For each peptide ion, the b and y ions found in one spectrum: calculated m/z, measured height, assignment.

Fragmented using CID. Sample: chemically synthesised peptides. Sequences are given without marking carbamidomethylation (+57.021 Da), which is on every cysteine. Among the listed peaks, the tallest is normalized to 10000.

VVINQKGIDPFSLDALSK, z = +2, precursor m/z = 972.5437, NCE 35
1. 347.229  300 (y3)
2. 418.266  1801 (y4)
3. 426.271  300 (b4)
4. 484.282  200 (b9++)
5. 533.293  800 (y5)
6. 554.330  1200 (b5)
7. 603.324  200 (y11++)
8. 606.343  100 (b11++)
9. 631.835  100 (y12++)
10. 646.377  500 (y6)
11. 682.425  900 (b6)
12. 695.882  400 (y13++)
13. 706.401  100 (b13++)
14. 733.409  1600 (y7)
15. 739.446  1100 (b7)
16. 759.912  300 (y14++)
17. 763.914  500 (b14++)
18. 799.433  700 (b15++)
19. 816.933  1899 (y15++)
20. 852.530  2700 (b8)
21. 855.975  500 (b16++)
22. 873.475  3401 (y16++)
23. 880.477  300 (y8)
24. 899.491  500 (b17++)
25. 923.009  500 (y17++)
26. 977.530  9102 (y9)
27. 1092.557  5098 (y10)
28. 1205.641  1400 (y11)
29. 1211.678  600 (b11)
30. 1262.663  10000 (y12)
31. 1298.710  400 (b12)
32. 1390.758  2700 (y13)
33. 1411.794  500 (b13)
34. 1518.816  300 (y14)
35. 1526.821  1700 (b14)
36. 1597.858  400 (b15)
37. 1632.859  500 (y15)
38. 1710.943  600 (b16)
39. 1745.943  100 (y16)

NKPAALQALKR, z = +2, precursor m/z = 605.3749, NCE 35
1. 175.119  100 (y1)
2. 243.145  800 (b2)
3. 303.214  200 (y2)
4. 400.261  200 (y7++)
5. 411.235  300 (b4)
6. 416.298  200 (y3)
7. 435.780  800 (y8++)
8. 482.272  200 (b5)
9. 484.306  3601 (y9++)
10. 487.335  300 (y4)
11. 518.319  300 (b10++)
12. 548.353  1700 (y10++)
13. 595.356  300 (b6)
14. 615.394  300 (y5)
15. 723.415  200 (b7)
16. 728.478  500 (y6)
17. 794.452  200 (b8)
18. 799.515  500 (y7)
19. 870.552  400 (y8)
20. 907.536  200 (b9)
21. 967.605  10000 (y9)
22. 1035.631  500 (b10)

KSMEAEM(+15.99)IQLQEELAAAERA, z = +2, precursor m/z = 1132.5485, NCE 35
1. 375.199  294 (y3)
2. 446.236  1471 (y4)
3. 476.217  294 (b4)
4. 517.273  1765 (y5)
5. 547.254  588 (b5)
6. 588.310  1765 (y6)
7. 589.283  294 (b10++)
8. 653.312  294 (b11++)
9. 676.297  1177 (b6)
10. 701.394  2059 (y7)
11. 721.386  294 (y13++)
12. 782.355  588 (b13++)
13. 794.904  294 (y14++)
14. 823.332  588 (b7)
15. 830.437  2354 (y8)
16. 859.425  294 (y15++)
17. 874.416  294 (b15++)
18. 894.943  294 (y16++)
19. 936.417  1765 (b8)
20. 945.453  294 (b17++)
21. 959.479  2646 (y9)
22. 1009.974  588 (b18++)
23. 1064.475  1471 (b9)
24. 1068.501  2354 (y19++)
25. 1087.538  10000 (y10)
26. 1177.559  1177 (b10)
27. 1200.622  4119 (y11)
28. 1305.618  1177 (b11)
29. 1328.680  5293 (y12)
30. 1434.660  1765 (b12)
31. 1441.765  2646 (y13)
32. 1563.703  588 (b13)
33. 1588.800  1471 (y14)
34. 1676.787  1177 (b14)
35. 1717.843  883 (y15)
36. 1747.824  1177 (b15)
37. 1788.880  1177 (y16)
38. 1818.861  883 (b16)
39. 1889.898  294 (b17)

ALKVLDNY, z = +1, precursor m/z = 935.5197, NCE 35
1. 313.223  300 (b3)
2. 411.151  500 (y3)
3. 412.292  2200 (b4)
4. 524.235  300 (y4)
5. 525.376  2400 (b5)
6. 623.304  800 (y5)
7. 640.403  6401 (b6)
8. 751.398  2100 (y6)
9. 754.446  10000 (b7)
10. 864.483  100 (y7)

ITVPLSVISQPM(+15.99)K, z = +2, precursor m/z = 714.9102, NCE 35
1. 215.139  200 (b2)
2. 294.148  200 (y2)
3. 314.207  200 (b3)
4. 391.201  3000 (y3)
5. 411.260  200 (b4)
6. 453.242  100 (y8++)
7. 519.260  1200 (y4)
8. 524.344  300 (b5)
9. 558.310  10000 (y10++)
10. 606.292  2900 (y5)
11. 607.844  4199 (y11++)
12. 611.376  500 (b6)
13. 658.368  600 (y12++)
14. 719.376  500 (y6)
15. 818.444  1100 (y7)
16. 823.529  300 (b8)
17. 905.476  2000 (y8)
18. 910.561  300 (b9)
19. 1018.560  400 (y9)
20. 1038.619  800 (b10)
21. 1115.613  9502 (y10)
22. 1214.681  700 (y11)
23. 1282.708  300 (b12)
24. 1315.729  200 (y12)

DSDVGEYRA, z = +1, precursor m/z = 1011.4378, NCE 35
1. 409.219  1801 (y3)
2. 595.283  200 (y5)
3. 694.352  10000 (y6)
4. 766.289  100 (b7)
5. 809.379  600 (y7)
6. 896.411  8198 (y8)
7. 922.390  700 (b8)

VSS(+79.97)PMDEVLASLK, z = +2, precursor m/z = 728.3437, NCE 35
1. 260.197  700 (y2)
2. 315.713  100 (y6++)
3. 347.229  2500 (y3)
4. 354.106  800 (b3)
5. 380.234  300 (y7++)
6. 418.266  1600 (y4)
7. 451.159  400 (b4)
8. 503.268  300 (y9++)
9. 531.350  2100 (y5)
10. 551.794  3000 (y10++)
11. 582.199  600 (b5)
12. 630.419  3301 (y6)
13. 635.293  10000 (y11++)
14. 697.226  2200 (b6)
15. 759.461  3000 (y7)
16. 874.488  1300 (y8)
17. 925.337  300 (b8)
18. 1005.529  300 (y9)
19. 1038.421  400 (b9)
20. 1102.581  3201 (y10)
21. 1109.458  600 (b10)
22. 1196.490  500 (b11)
23. 1309.575  200 (b12)
24. 1356.612  200 (y12)

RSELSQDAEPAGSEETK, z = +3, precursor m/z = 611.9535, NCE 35
1. 248.160  300 (y2)
2. 408.696  5498 (b7++)
3. 409.698  10000 (y8++)
4. 444.215  1200 (b8++)
5. 474.219  500 (y9++)
6. 486.267  700 (b4)
7. 506.246  100 (y4)
8. 508.736  4600 (b9++)
9. 509.738  6602 (y10++)
10. 557.262  500 (b10++)
11. 567.251  200 (y11++)
12. 573.299  400 (b5)
13. 592.781  1000 (b11++)
14. 593.278  2000 (y5)
15. 621.291  200 (b12++)
16. 631.281  200 (y12++)
17. 650.299  1100 (y6)
18. 674.797  100 (y13++)
19. 701.358  300 (b6)
20. 721.336  300 (y7)
21. 729.329  200 (b14++)
22. 731.339  300 (y14++)
23. 793.850  600 (b15++)
24. 816.385  600 (b7)
25. 818.389  6899 (y8)
26. 839.376  100 (y16++)
27. 844.374  600 (b16++)
28. 887.422  500 (b8)
29. 947.432  600 (y9)
30. 1016.464  3301 (b9)
31. 1018.469  1000 (y10)

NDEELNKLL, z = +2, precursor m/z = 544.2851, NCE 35
1. 230.077  897 (b2)
2. 245.186  1538 (y2)
3. 359.120  769 (b3)
4. 373.281  769 (y3)
5. 422.196  2820 (b7++)
6. 429.750  128 (y7++)
7. 478.738  10000 (b8++)
8. 487.324  1538 (y4)
9. 488.162  1538 (b4)
10. 600.408  897 (y5)
11. 601.246  1410 (b5)
12. 715.289  2307 (b6)
13. 729.451  1025 (y6)
14. 843.384  6284 (b7)
15. 858.493  1154 (y7)
16. 956.468  7690 (b8)

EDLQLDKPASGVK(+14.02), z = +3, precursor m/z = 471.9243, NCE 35
1. 202.629  100 (y4++)
2. 286.674  3999 (y6++)
3. 317.218  600 (y3)
4. 350.721  2900 (y7++)
5. 358.161  200 (b3)
6. 404.250  2200 (y4)
7. 408.235  6699 (y8++)
8. 421.716  100 (b7++)
9. 464.777  10000 (y9++)
10. 475.287  200 (y5)
11. 528.806  2200 (y10++)
12. 572.340  2900 (y6)
13. 585.348  600 (y11++)

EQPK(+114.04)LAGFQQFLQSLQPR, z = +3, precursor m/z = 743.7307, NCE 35
1. 258.108  300 (b2)
2. 272.172  4500 (y2)
3. 355.161  100 (b3)
4. 364.706  100 (y6++)
5. 400.230  2500 (y3)
6. 421.248  200 (y7++)
7. 493.259  100 (b8++)
8. 494.782  100 (y8++)
9. 513.314  1200 (y4)
10. 557.288  400 (b9++)
11. 558.812  200 (y9++)
12. 597.299  200 (b4)
13. 600.346  2200 (y5)
14. 621.317  400 (b10++)
15. 622.841  600 (y10++)
16. 694.852  800 (b11++)
17. 696.375  400 (y11++)
18. 710.383  600 (b5)
19. 724.886  600 (y12++)
20. 728.405  2100 (y6)
21. 751.394  200 (b12++)
22. 760.404  200 (y13++)
23. 781.420  400 (b6)
24. 815.423  500 (b13++)
25. 816.946  500 (y14++)
26. 838.442  100 (b7)
27. 841.489  1899 (y7)
28. 858.939  400 (b14++)
29. 915.481  2900 (b15++)
30. 938.015  200 (y15++)
31. 979.510  10000 (b16++)
32. 985.510  400 (b8)
33. 986.542  4700 (y16++)
34. 988.557  600 (y8)
35. 1028.036  100 (b17++)
36. 1050.571  100 (y17++)
37. 1113.569  200 (b9)
38. 1116.616  200 (y9)
39. 1244.675  200 (y10)

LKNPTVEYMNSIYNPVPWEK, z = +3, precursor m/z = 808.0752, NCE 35
1. 242.186  200 (b2)
2. 276.155  200 (y2)
3. 280.147  100 (y4++)
4. 356.229  300 (b3)
5. 378.208  200 (y6++)
6. 435.229  400 (y7++)
7. 462.235  400 (y3)
8. 473.256  200 (b8++)
9. 516.761  700 (y8++)
10. 538.776  200 (b9++)
11. 554.330  200 (b5)
12. 559.287  10000 (y4)
13. 573.303  500 (y9++)
14. 595.797  200 (b10++)
15. 616.819  300 (y10++)
16. 639.313  900 (b11++)
17. 653.398  1200 (b6)
18. 658.356  1600 (y5)
19. 673.841  900 (y11++)
20. 695.855  1200 (b12++)
21. 739.361  300 (y12++)
22. 755.409  6401 (y6)
23. 777.387  1899 (b13++)
24. 782.441  700 (b7)
25. 820.893  500 (y13++)
26. 834.409  2100 (b14++)
27. 869.452  3899 (y7)
28. 882.935  300 (b15++)
29. 885.414  700 (y14++)
30. 932.469  4600 (b16++)
31. 934.948  300 (y15++)
32. 945.504  700 (b8)
33. 980.995  300 (b17++)
34. 985.472  100 (y16++)
35. 1032.515  6499 (y8)
36. 1033.998  4500 (y17++)
37. 1074.035  400 (b18++)
38. 1076.544  600 (b9)
39. 1091.020  800 (y18++)
40. 1138.556  900 (b19++)
41. 1145.599  1000 (y9)
42. 1155.067  100 (y19++)
43. 1190.587  400 (b10)
44. 1232.631  300 (y10)
45. 1277.620  400 (b11)
46. 1346.674  200 (y11)
47. 1390.703  800 (b12)
48. 1553.767  200 (b13)